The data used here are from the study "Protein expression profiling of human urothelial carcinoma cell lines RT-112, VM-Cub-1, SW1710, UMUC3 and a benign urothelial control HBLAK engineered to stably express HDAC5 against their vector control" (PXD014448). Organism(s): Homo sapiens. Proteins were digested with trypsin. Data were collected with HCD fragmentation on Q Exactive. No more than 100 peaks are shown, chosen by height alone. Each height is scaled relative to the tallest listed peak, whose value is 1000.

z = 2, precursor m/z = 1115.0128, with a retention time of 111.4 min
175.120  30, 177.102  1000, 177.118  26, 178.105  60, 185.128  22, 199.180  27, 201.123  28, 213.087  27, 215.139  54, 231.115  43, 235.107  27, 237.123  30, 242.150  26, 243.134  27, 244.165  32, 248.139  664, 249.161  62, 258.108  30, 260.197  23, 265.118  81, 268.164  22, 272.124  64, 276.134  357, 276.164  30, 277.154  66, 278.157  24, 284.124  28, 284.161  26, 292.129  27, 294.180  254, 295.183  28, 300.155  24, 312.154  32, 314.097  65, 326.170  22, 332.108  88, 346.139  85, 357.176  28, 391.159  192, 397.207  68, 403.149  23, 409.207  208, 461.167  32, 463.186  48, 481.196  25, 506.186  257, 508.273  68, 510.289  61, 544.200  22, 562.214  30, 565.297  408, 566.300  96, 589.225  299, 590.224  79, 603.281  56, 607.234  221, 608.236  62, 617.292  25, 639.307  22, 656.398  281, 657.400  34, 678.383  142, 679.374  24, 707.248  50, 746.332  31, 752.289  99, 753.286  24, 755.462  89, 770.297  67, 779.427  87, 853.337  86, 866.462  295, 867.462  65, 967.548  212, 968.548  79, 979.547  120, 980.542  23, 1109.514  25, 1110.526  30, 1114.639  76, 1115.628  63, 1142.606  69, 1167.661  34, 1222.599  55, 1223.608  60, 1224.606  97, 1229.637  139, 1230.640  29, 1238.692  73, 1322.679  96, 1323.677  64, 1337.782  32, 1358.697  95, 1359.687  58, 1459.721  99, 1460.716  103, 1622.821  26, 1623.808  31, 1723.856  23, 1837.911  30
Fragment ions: [(294.180, "y2"), (409.207, "y3"), (508.273, "y4"), (565.297, "y5"), (678.383, "y6"), (779.427, "y7"), (866.462, "y8"), (979.547, "y9"), (1142.606, "y10"), (1229.637, "y11"), (1459.721, "y13"), (276.134, "b2"), (391.159, "b3"), (506.186, "b4"), (607.234, "b5"), (770.297, "b6"), (277.154, "y2-NH3"), (589.225, "b5-H2O"), (752.289, "b6-H2O"), (853.337, "b7-H2O"), (177.102, "a1"), (248.139, "a2"), (201.123, "IS internal"), (215.139, "TI internal"), (237.123, "TY-CO internal"), (265.118, "TY internal"), (272.124, "GVD internal"), (314.097, "DDT-H2O internal"), (332.108, "DDT internal"), (178.105, "a1 isotope"), (278.157, "y2-NH3 isotope"), (295.183, "y2 isotope"), (566.300, "y5 isotope"), (590.224, "b5-H2O isotope"), (608.236, "b5 isotope"), (753.286, "b6-H2O isotope"), (867.462, "y8 isotope"), (980.542, "y9 isotope"), (1230.640, "y11 isotope"), (1460.716, "y13 isotope")]
Leading candidate: [Carbamidomethyl]-FADDTYTESYISTIGVDFK
ID confidence: 75%
Lower-ranked matches: none in contention